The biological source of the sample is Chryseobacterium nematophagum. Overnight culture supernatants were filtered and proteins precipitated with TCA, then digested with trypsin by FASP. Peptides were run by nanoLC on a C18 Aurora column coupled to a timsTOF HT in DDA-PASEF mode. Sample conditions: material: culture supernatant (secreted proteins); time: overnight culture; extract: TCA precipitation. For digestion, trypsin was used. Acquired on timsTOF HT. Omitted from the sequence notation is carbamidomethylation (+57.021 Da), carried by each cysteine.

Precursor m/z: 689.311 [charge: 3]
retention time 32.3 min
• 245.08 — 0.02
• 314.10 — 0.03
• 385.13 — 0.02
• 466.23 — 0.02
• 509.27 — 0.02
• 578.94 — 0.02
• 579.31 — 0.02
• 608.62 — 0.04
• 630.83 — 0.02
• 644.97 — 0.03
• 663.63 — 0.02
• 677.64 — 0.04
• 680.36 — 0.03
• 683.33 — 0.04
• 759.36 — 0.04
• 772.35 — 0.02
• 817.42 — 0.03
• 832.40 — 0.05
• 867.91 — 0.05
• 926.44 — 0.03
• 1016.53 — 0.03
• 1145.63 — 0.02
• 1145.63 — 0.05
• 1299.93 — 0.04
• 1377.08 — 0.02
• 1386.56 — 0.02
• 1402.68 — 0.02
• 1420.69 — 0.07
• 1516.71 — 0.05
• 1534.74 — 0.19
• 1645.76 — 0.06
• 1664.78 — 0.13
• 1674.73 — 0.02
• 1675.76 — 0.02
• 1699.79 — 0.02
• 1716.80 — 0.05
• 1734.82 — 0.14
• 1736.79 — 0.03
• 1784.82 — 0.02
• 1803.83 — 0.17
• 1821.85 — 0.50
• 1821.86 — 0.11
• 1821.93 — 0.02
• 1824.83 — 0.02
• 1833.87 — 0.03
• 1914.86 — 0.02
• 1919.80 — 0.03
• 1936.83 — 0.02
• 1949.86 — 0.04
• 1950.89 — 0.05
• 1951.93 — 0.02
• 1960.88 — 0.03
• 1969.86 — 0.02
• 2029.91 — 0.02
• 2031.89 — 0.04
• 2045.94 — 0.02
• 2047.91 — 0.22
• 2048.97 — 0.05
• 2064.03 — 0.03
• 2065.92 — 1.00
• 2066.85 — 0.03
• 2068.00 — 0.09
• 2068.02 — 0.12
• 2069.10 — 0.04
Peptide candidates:
1) DESAENCDKSLHTLFGDK (secure, 99%)
Modified residues: only the fixed ones; Chemical formula: C85H132N24O34S; Calculated mass: 2064.9058 Da; Intensity explained: 65%; Backbone bonds with an ion: 14 of 17; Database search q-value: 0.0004; Taxon: Homo sapiens; Residues the ladder does not order: S10-L11, F15-D17
Fragment assignments: 245.08 b2, 314.10 b3-H2O, 385.13 b4-H2O, 466.23 y4, 509.27 y9²⁺, 578.94 y15³⁺, 579.31 y5, 630.83 y11²⁺, 680.36 y6, 759.36 y13-NH3²⁺, 817.42 y7, 832.40 y14²⁺, 867.91 y15²⁺, 1145.63 y10, 1386.56 b12, 1402.68 y12-H2O, 1420.69 y12, 1516.71 y13-H2O, 1534.74 y13, 1645.76 y14-H2O, 1716.80 y15-H2O, 1734.82 y15, 1803.83 y16-H2O, 1821.85 y16, 1919.80 b17, 1950.89 y17, 2065.92 precursor